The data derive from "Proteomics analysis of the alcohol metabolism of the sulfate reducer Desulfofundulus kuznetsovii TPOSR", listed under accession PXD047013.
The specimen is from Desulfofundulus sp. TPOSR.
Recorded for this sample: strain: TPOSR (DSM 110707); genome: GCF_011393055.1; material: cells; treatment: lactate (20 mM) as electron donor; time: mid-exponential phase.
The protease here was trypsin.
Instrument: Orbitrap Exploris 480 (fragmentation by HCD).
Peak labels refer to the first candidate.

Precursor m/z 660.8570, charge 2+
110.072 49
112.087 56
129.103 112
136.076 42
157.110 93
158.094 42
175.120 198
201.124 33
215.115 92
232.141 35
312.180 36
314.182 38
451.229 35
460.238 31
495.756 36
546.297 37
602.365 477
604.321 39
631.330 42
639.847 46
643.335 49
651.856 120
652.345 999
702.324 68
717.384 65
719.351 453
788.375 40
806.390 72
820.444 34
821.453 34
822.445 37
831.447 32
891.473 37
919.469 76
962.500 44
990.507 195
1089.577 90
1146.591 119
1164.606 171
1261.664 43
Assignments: 175.120 y1+ +R, 232.141 y2+ +G, 602.365 y6+, 1164.606 y11+, 604.321 b5+, 719.351 b6+ +D, 806.390 b7+ +S, 919.469 b8+ +L, 460.238 b8++, 990.507 b9+ +A, 495.756 b9++, 1089.577 b10+ +V, 1146.591 b11+ +G, 157.110 y1-H2O+, 158.094 y1-NH3+, 215.115 y2-NH3+, 314.182 y3-NH3+, 702.324 b6-NH3+, 788.375 b7-H2O+, 451.229 b8-H2O++, 891.473 a8+, 651.856 parent-H2O++, 652.345 parent-NH3++, 201.124 int(SL), 112.087 R-NH3 immonium, 136.076 Y immonium
Sequence: RGYNIDSLAVGR (firm)
Precursor mass error: +3.7 ppm
Explained intensity: 85%
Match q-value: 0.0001
Order not shown by the fragments: G2-I5